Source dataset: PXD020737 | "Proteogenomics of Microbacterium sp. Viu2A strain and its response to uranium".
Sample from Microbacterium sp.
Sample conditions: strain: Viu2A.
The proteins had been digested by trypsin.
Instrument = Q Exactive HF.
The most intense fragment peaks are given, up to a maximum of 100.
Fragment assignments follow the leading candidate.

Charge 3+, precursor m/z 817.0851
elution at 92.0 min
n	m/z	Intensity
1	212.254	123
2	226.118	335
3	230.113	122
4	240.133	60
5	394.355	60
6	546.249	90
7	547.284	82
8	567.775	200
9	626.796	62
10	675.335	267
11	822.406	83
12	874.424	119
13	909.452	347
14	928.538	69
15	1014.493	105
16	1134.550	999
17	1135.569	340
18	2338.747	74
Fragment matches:
  226.118 int(PQ)
  230.113 y5-17(2+)
  546.249 int(PDFSV)
  547.284 y6
  567.775 y12(2+)
  675.335 y8
  822.406 y9
  909.452 y10
  1134.550 y12
Peptide call: IAPDFSVTQVGTVPQSFGAAQSGGK (60%); else none of these (40%)
Measured neutral mass: 2448.233 Da